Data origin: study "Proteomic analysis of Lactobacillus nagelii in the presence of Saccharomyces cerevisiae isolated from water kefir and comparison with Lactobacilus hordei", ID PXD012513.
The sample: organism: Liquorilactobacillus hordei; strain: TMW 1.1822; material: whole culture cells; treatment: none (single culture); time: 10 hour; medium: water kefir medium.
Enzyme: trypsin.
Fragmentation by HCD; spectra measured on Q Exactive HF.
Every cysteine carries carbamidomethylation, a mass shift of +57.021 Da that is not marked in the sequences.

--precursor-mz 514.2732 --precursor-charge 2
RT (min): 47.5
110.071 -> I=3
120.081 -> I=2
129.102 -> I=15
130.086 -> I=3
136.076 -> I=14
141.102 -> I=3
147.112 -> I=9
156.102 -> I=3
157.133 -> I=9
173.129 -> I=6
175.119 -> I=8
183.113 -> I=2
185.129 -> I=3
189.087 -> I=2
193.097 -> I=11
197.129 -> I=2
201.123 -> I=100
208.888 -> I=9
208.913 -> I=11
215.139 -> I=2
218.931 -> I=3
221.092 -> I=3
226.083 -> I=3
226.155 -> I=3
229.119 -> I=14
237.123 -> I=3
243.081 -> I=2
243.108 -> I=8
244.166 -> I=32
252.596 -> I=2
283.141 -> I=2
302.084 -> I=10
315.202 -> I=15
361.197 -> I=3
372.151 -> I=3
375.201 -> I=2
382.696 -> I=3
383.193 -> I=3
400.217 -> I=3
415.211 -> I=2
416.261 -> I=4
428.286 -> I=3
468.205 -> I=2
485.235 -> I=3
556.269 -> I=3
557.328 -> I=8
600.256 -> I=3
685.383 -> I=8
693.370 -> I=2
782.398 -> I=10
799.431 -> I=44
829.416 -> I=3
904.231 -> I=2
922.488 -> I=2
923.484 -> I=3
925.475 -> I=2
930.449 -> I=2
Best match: DINQELAPK (0.99)
Modifications: none
Calculated monoisotopic mass: 1026.5346 Da
Precursor mass error: -2.7 ppm
Matched intensity: 67%
Backbone bonds with an ion: 7 of 8
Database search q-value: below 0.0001
Protein: Mechanosensitive ion channel protein MscS (BSQ49_08340, A0A3S6QVF7)
Protein positions: 228-236
Precursor neutral mass: 1026.532 Da
Peak annotations: y1-H2O+ at 129.10; y1-NH3+ at 130.09; y1+ at 147.11; internal LA-CO at 157.13; internal LA at 185.13; a2+ at 201.12; y2-H2O+ at 226.16; b2+ at 229.12; internal NQ at 243.11; y2+ at 244.17; y3+ at 315.20; internal NQE at 372.15; y7++ at 400.22; y4+ at 428.29; internal INQE at 485.24; y5+ at 557.33; b5+ at 600.26; y6+ at 685.38; y7-NH3+ at 782.40; y7+ at 799.43